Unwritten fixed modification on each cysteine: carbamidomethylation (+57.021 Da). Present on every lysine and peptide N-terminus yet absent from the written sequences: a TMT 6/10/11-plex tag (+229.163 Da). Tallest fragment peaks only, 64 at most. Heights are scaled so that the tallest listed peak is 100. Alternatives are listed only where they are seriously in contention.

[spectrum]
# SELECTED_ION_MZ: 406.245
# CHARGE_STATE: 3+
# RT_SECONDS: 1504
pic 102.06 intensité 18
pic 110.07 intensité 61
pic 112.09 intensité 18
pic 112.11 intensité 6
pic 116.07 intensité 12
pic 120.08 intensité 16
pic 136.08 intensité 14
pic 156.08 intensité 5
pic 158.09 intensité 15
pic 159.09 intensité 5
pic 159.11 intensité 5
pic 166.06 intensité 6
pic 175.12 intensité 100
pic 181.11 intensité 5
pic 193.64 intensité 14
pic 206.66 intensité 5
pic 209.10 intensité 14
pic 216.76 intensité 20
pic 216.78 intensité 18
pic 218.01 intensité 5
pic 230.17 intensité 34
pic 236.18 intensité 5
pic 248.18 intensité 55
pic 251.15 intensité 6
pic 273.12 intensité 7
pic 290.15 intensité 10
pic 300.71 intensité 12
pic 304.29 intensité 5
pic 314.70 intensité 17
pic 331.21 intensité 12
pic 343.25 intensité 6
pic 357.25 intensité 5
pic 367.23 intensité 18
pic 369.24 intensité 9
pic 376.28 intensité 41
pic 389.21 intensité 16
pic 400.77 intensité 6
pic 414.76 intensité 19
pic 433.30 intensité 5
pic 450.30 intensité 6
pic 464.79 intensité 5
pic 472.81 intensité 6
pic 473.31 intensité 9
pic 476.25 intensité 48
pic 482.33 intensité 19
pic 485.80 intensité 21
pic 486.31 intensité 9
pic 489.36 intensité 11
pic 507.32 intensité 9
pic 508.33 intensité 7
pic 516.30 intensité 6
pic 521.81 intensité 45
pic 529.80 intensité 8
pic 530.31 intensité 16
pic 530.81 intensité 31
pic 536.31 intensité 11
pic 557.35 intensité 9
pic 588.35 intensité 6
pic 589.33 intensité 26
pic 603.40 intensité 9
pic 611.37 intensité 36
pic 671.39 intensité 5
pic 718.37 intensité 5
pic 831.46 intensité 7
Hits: {"RLELSVDR": "99%"}
Modifications: only the fixed ones
Elemental formula: C49[13C]4H94N15[15N]O16
Source protein: RUN domain containing 1 (Rundc1, F1LVT5)
Protein positions: 388-395
Taxon: Rattus norvegicus
Measured neutral mass: 1215.713 Da
Residues whose order the peaks leave open: none
Fragment annotation:
- y1, 175.12
- y2, 290.15
- y3, 389.21
- y4, 476.25
- y5, 589.33
- y6, 718.37
- y7, 831.46
- b1++, 193.64
- b3++, 314.70
- b5++, 414.76
- b7++, 521.81
- y1-NH3, 158.09
- y2-NH3, 273.12
- b2-NH3, 482.33
- b3-NH3, 611.37
- E immonium, 102.06
- R-NH3 immonium, 112.09
- tag ion, 230.17

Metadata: Organism(s): Rattus norvegicus. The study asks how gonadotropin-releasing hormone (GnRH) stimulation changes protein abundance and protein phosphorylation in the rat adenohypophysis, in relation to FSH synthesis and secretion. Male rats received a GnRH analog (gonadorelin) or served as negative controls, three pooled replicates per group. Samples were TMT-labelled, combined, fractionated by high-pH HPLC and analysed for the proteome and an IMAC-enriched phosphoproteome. Experimental condition: material: adenohypophysis; multiplexed conditions: negative control and GnRH (gonadorelin) treated. The digestion used trypsin. Tandem mass spectra were obtained on Q Exactive HF by means of HCD fragmentation.